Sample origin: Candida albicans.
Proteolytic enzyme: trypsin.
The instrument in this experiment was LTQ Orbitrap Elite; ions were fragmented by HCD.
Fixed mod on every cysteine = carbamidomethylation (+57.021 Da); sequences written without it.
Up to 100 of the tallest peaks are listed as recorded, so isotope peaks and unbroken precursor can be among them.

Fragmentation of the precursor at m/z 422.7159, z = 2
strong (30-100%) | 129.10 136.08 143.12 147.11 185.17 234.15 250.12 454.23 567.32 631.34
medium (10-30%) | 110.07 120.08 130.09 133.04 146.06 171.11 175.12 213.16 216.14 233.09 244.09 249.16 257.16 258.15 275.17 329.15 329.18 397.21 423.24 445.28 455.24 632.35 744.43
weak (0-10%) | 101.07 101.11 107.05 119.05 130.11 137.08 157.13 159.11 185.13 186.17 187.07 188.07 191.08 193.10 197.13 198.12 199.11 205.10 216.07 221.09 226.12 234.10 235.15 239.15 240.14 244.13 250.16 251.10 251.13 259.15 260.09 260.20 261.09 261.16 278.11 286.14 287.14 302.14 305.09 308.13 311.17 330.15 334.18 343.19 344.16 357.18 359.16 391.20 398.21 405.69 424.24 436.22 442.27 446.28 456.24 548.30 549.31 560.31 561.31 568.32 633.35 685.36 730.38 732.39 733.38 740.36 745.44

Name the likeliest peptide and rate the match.
- NYIGYSK | 0.99

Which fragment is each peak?
101.11 (imm(K)), 129.10 (y1-18), 130.09 (y1-17), 130.11 (y1-18 isotope), 136.08 (imm(Y)), 137.08 (imm(Y) isotope), 147.11 (y1), 216.14 (y2-18), 234.15 (y2), 235.15 (y2 isotope), 250.12 (a2), 261.09 (b2-17), 278.11 (b2), 308.13 (internal-GYS), 334.18 (internal-YIG), 357.18 (y6-17^2+), 391.20 (b3), 397.21 (y3), 398.21 (y3 isotope), 436.22 (y4-18), 454.23 (y4), 455.24 (y4 isotope), 456.24 (y4 2nd isotope), 567.32 (y5), 568.32 (y5 isotope), 730.38 (y6)
Likely interfering peptide: VLADGIQK (2+, m/z 422.25): 213.16 (b2), 275.17 (y2), 445.28 (y4), 560.31 (y5), 631.34 (y6), 744.43 (y7)